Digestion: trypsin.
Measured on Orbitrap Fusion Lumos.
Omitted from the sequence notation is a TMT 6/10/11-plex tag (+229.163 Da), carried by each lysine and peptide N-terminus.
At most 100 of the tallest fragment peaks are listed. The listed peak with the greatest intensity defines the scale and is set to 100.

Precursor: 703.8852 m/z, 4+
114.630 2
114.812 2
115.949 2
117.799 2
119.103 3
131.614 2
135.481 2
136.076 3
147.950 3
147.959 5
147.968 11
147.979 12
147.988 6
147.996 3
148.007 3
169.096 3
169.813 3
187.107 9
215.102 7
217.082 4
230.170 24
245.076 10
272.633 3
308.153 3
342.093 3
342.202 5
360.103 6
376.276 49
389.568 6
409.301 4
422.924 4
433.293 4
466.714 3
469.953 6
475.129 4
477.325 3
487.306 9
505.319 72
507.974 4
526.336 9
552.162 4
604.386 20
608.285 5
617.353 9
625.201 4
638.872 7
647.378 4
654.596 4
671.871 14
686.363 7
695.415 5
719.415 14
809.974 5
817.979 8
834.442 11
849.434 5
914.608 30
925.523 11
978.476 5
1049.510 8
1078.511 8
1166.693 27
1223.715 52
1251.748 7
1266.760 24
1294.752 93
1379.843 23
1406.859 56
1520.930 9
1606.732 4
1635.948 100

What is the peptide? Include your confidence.
VKLDHDGAILDVDEDDVEK (99%)

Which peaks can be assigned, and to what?
187.11 is DV-28 internal, 215.10 is DV internal, 217.08 is DE-28 internal, 230.17 is tag ion, 245.08 is DE internal, 342.09 is DED-18 internal, 342.20 is ILD internal, 360.10 is DED internal, 376.28 is y1, 389.57 is b6(3+), 469.95 is b9(3+), 475.13 is DEDD internal, 487.31 is y2-18, 505.32 is y2, 526.34 is b5(2+), 604.39 is y3, 617.35 is b13(3+), 638.87 is b8-18(2+), 695.42 is b9-18(2+), 719.42 is y4, 834.44 is y5, 914.61 is b4, 925.52 is b13(2+), 1078.51 is y7, 1166.69 is b6, 1223.72 is b7, 1266.76 is a8, 1294.75 is b8, 1520.93 is b10, 1635.95 is b11

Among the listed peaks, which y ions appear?
y1, y2, y3, y4, y5 and y7.

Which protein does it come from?
Unconventional myosin-XVIIIa (MYO18A, A0A8C0TJ81), residues 380 to 398.

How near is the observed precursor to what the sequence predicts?
The error is +0.2 ppm relative to the theoretical m/z of 703.8850.